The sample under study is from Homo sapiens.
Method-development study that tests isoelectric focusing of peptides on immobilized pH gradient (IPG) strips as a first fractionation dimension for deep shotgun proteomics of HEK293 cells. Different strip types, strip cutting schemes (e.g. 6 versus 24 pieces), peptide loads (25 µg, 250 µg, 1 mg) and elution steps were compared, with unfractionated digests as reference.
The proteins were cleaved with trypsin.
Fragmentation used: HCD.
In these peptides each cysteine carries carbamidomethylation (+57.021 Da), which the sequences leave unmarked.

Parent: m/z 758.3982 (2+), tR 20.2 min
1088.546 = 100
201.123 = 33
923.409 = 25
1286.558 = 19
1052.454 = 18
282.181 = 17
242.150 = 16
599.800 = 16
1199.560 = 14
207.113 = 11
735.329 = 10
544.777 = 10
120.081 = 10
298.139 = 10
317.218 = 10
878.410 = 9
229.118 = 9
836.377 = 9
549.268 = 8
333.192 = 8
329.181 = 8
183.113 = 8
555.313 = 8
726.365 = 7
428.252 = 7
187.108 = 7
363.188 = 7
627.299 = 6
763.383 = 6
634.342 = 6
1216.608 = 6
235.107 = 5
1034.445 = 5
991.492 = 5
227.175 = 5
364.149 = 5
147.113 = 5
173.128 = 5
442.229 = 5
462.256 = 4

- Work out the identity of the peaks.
  y1	147.113
y3	363.188
y4	462.256
y6	634.342
y7	763.383
y8	878.410
y9	991.492
y10	1088.546
y10++	544.777
y11	1216.608
b2	187.108
b4	428.252
y11-H2O++	599.800
b3-H2O	282.181
int(SI-CO)	173.128
int(SI-H2O)	183.113
int(SI)	201.123
int(LD)	229.118
int(IQ)	242.150
int(SIQ)	329.181
int(PLDETA)	627.299

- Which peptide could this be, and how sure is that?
  1. VSIQPLDETAVTDK, confident, 99%

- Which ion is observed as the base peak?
  That's y10 at m/z 1088.546, in other words the last 10 residues (PLDETAVTDK), charge 1+.

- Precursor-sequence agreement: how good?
  The theoretical value, m/z 758.3987, yields a relative error of -0.6 ppm.